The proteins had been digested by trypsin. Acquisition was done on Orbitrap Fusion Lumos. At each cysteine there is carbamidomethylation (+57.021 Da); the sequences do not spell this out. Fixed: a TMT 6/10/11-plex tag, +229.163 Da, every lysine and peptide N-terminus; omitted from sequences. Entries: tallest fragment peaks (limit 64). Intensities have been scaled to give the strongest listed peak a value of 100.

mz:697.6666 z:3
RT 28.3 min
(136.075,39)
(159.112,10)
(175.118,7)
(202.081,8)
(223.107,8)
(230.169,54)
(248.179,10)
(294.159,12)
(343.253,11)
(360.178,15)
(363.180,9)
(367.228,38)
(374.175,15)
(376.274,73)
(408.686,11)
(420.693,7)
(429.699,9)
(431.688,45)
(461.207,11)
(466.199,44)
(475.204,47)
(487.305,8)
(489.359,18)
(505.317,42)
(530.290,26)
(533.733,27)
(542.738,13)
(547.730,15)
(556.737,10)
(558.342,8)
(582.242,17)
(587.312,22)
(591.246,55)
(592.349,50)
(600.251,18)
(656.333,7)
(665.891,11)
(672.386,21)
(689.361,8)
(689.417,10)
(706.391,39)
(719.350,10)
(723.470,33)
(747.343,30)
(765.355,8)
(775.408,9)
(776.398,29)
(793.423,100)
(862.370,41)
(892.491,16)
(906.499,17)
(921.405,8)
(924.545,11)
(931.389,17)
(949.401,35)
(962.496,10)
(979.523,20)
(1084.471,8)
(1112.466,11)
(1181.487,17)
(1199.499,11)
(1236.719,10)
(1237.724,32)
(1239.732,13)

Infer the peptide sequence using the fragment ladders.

The 3+ precursor ion, m/z 697.6666, has neutral mass 2089.978 Da.

y series, reading in from the C-terminus, initial value water plus a proton (19.018):
y1 376.274: +357.256 = K(+229.16)
y2 505.317: +129.043 = E
y3 592.349: +87.032 = S
y4 706.391: +114.042 = N
y5 793.423: +87.032 = S
y6 892.491: +99.068 = V
y7 979.523: +87.032 = S
The whole peptide (MH+) lies 1111.46 above the last y ion, matching a stretch of undetermined residues

The b ladder begins at 1.007 (a proton) and is read from the N-terminus:
b1 367.228: +366.221 = H with the terminal +229.16
b2 530.290: +163.062 = Y
b3 587.312: +57.022 = G
b4 747.343: +160.031 = C(+57.02)
b5 862.370: +115.027 = perhaps D
b6 949.401: +87.031 = S
b7 1112.466: +163.065 = Y
b8 1199.499: +87.033 = S

These singly charged ions give only part of the sequence: HYGC[115.027]SYSVSNSEK.

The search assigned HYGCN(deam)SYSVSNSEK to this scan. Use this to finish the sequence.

115.027: N(deam), 115.027 by calculation
Calculated mass 2089.978 Da; observed 2089.978 Da.

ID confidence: 99%
Fragment assignments: 136.08 (imm Y), 202.08 (internal-SN), 230.17 (tag ion), 294.16 (b3^2), 367.23 (b1), 374.18 (b4^2), 376.27 (y1), 431.69 (b5^2), 466.20 (b6-H2O^2), 475.20 (b6^2), 487.31 (y2-H2O), 505.32 (y2), 530.29 (b2), 547.73 (b7-H2O^2), 556.74 (b7^2), 587.31 (b3), 591.25 (b8-H2O^2), 592.35 (y3), 600.25 (b8^2), 689.36 (y4-NH3), 706.39 (y4), 719.35 (a4), 747.34 (b4), 775.41 (y5-H2O), 776.40 (y5-NH3), 793.42 (y5), 862.37 (b5), 892.49 (y6), 921.41 (a6), 931.39 (b6-H2O), 949.40 (b6), 962.50 (y7-NH3), 979.52 (y7), 1084.47 (a7), 1112.47 (b7), 1181.49 (b8-H2O), 1199.50 (b8)